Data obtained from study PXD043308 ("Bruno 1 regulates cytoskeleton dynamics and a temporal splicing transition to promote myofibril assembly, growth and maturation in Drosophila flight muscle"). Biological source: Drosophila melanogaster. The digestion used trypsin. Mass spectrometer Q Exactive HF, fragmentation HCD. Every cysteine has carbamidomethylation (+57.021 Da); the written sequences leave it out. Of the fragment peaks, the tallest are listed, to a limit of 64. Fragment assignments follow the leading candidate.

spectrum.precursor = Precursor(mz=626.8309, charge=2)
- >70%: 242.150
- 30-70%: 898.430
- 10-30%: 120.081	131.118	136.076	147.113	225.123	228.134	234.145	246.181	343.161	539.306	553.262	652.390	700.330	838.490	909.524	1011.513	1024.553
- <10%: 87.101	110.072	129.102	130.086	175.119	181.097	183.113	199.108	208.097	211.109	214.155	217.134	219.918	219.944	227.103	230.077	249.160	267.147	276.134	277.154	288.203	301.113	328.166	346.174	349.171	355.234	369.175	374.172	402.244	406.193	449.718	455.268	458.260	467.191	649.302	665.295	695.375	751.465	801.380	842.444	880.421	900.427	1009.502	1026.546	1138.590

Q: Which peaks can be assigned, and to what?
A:
* 147.113 = y1+ +K
* 234.145 = y2+ +S
* 349.171 = y3+ +D
* 406.193 = y4+ +G
* 553.262 = y5+ +F
* 700.330 = y6+ +F
* 801.380 = y7+ +T
* 898.430 = y8+ +P
* 449.718 = y8++
* 1011.513 = y9+ +I
* 242.150 = b2+ +IQ
* 355.234 = b3+ +I
* 129.102 = y1-H2O+
* 130.086 = y1-NH3+
* 880.421 = y8-H2O+
* 225.123 = b2-NH3+
* 214.155 = a2+
* 181.097 = int PT-H2O
* 199.108 = int PT
* 328.166 = int PTF-H2O
* 346.174 = int PTF
* 467.191 = int FFGD
* 665.295 = int PTFFGD
* 120.081 = F immonium

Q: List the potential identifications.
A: IQIPTFFGDSK (very strong)
Probably mixed in: FPEFQFPDVK, charge 2, m/z 627.31; its peaks: y2+ 246.181, b3+ 374.172, y4+ 458.260, b5+ 649.302, y8+ 1009.502